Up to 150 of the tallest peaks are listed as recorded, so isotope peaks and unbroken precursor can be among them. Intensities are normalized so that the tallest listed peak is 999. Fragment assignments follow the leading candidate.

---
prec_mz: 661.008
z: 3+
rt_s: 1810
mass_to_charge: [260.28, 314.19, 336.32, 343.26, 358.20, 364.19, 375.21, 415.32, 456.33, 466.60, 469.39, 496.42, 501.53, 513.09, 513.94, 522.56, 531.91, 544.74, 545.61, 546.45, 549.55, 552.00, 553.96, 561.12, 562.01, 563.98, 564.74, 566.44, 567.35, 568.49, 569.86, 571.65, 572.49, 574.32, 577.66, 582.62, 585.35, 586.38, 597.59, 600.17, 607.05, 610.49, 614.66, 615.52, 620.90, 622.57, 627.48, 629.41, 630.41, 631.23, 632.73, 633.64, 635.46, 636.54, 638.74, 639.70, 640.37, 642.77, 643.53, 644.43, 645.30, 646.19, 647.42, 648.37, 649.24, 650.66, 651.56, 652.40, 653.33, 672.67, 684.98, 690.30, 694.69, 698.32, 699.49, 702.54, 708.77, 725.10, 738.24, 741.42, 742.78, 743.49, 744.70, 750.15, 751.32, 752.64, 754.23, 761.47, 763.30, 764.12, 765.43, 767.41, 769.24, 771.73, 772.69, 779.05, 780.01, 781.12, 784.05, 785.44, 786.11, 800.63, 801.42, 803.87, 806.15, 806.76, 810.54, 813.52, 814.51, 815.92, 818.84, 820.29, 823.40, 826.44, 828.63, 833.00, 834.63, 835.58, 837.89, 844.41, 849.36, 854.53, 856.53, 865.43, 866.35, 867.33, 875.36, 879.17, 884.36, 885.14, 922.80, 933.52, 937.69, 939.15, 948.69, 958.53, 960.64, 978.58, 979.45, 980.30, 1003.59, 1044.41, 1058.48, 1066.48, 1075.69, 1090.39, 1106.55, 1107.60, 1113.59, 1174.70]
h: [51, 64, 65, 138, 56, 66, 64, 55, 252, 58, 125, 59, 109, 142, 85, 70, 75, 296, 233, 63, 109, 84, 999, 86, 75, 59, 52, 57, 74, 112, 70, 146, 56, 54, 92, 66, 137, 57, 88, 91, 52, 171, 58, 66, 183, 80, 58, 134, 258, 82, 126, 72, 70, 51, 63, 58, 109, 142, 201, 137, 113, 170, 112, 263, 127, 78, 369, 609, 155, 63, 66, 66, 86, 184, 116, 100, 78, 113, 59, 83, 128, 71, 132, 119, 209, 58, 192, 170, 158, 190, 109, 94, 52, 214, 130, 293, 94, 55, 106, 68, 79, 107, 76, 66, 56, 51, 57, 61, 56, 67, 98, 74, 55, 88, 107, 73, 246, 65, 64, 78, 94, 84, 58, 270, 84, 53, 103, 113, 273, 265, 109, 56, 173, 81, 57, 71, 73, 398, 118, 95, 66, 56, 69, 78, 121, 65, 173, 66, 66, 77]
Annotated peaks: 314.19 = b3 | 415.32 = b4 | 456.33 = y4 | 513.09 = y10 2+ | 571.65 = b12 2+ | 577.66 = y11 2+ | 585.35 = y5 | 586.38 = y5 M+1 | 620.90 = y12 2+ | 652.40 = b7-H2O | 653.33 = b7-H2O M+1 | 698.32 = y6 | 741.42 = b8 | 784.05 = y16 2+ | 828.63 = b9 | 834.63 = y17 2+ | 884.36 = y18 2+ | 937.69 = y9
Sequence: TLVTPASASESPAALEPDPK [very strong]
Modified residues: none; Calculated monoisotopic mass: 1980.0052 Da; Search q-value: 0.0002; Source protein: Receptor expression-enhancing protein 6 (Reep6, Q5XI60); Taxon: Rattus norvegicus; Precursor neutral mass: 1980.002 Da

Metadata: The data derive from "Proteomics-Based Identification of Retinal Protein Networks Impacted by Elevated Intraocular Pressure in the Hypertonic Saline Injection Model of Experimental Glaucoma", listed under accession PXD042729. This sample is of Rattus norvegicus origin. Sample conditions: strain: Brown Norway; material: retina; health: ocular hypertension; treatment: hypertonic saline episcleral vein injection; time: 3 weeks after ocular hypertension. Digest: trypsin. Measured on LTQ Orbitrap Velos. Expect fragment mass errors of up to 0.5 m/z.